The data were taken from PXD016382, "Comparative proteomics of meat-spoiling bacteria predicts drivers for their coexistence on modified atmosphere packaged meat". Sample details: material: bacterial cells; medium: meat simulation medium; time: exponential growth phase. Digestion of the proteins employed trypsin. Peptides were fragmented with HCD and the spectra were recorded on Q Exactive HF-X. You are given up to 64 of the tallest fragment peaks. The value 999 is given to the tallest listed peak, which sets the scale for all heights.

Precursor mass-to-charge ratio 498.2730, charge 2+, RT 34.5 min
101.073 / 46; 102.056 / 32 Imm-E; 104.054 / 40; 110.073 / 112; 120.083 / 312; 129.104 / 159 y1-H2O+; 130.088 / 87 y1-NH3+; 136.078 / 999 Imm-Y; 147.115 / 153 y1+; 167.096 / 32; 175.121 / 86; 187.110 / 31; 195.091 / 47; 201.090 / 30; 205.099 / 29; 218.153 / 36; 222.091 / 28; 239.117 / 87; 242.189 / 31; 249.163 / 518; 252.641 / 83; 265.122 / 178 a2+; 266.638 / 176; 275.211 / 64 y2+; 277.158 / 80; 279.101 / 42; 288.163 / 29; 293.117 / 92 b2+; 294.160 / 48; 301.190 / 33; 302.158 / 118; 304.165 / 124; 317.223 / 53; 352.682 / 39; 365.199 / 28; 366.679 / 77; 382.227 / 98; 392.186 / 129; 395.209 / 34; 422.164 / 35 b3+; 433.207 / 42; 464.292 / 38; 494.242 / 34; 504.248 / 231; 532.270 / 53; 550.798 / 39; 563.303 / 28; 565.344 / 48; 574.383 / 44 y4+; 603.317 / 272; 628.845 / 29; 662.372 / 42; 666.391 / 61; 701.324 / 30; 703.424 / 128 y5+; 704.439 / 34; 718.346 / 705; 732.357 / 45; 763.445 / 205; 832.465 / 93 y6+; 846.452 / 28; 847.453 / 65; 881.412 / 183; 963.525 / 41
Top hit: YEEWLKK, confident
Explained intensity: 30%; Stretches of unproven order: W4-L5